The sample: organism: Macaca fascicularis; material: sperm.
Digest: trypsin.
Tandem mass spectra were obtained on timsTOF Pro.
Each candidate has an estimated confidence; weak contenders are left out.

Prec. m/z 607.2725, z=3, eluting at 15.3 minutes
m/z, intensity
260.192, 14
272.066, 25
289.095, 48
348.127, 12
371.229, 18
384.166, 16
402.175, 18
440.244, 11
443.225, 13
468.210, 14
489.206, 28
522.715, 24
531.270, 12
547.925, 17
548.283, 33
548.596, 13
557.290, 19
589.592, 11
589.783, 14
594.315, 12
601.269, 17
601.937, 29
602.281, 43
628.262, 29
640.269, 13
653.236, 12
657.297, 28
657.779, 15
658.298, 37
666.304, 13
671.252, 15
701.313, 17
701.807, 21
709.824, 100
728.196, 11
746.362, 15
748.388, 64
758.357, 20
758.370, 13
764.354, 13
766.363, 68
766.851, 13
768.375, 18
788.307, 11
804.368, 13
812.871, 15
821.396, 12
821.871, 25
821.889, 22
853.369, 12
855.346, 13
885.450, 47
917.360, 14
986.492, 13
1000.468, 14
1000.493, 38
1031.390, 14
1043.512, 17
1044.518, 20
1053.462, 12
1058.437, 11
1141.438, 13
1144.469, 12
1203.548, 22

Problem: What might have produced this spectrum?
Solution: C[Carbamidomethyl]QISQC[Carbamidomethyl]GTHTVC[Carbamidomethyl]QLK
How sure: 99%
Next best: none found

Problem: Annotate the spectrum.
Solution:
| m/z | ion |
|---|---|
| 260.192 | y2 |
| 272.066 | b2-NH3 |
| 289.095 | b2 |
| 371.229 | y3-NH3 |
| 384.166 | b3-H2O |
| 402.175 | b3 |
| 443.225 | y7^2 |
| 489.206 | b4 |
| 548.283 | y4 |
| 601.269 | precursor-H2O^3 |
| 602.281 | y10^2 |
| 628.262 | b11-NH3^2 |
| 657.297 | y11-H2O^2 |
| 657.779 | y11-NH3^2 |
| 666.304 | y11^2 |
| 701.313 | y12-NH3^2 |
| 709.824 | y12^2 |
| 748.388 | y6 |
| 766.363 | y13^2 |
| 821.396 | y14-H2O^2 |
| 821.889 | y14-NH3^2 |
| 885.450 | y7 |
| 917.360 | b8-H2O |
| 986.492 | y8 |
| 1043.512 | y9 |
| 1044.518 | y9 iso1 |
| 1203.548 | y10 |

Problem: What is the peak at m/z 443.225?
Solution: m/z 443.225 is identified as y7^2, representing the last 7 residues (HTVCQLK), charge 2+.

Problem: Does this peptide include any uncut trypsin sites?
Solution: None were missed.

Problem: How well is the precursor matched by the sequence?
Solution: Since the calculated m/z is 607.2798, the error works out to -12.0 ppm.

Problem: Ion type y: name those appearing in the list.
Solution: y2, y4, y6, y7, y8, y9, y10, y11, y12 and y13.